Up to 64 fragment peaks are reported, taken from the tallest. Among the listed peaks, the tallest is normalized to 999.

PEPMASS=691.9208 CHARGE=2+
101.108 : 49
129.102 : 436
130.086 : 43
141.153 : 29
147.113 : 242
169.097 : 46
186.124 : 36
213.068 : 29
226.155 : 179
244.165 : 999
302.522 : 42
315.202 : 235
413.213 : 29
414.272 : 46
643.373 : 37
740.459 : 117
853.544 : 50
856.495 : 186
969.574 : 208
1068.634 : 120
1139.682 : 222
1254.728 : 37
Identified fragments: 147.113 is y1 +K; 244.165 is y2 +P; 315.202 is y3 +A; 414.272 is y4 +V; 740.459 is y8; 853.544 is y9 +I; 1254.728 is y14; 186.124 is b2 +KG; 643.373 is b7; 856.495 is b10 +GGV; 969.574 is b11 +I; 1068.634 is b12 +V; 1139.682 is b13 +A; 129.102 is y1-H2O; 130.086 is y1-NH3; 226.155 is y2-H2O; 169.097 is b2-NH3; 413.213 is b5-H2O; 101.108 is a1
Rank 1: KGSGTVIGGVIVAPK (prob. 99%)
Modified residues: none
Molecular formula: C62H111N17O18
Monoisotopic mass: 1381.8293 Da
Cleavages seen: 9 of 14
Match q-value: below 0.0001
Neutral mass: 1381.827 Da

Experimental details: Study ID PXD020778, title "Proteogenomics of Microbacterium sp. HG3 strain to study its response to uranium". Sample organism: Microbacterium sp. The sample: strain: HG3. The proteins had been digested by trypsin. The mass spectrometer used for acquisition was Q Exactive HF.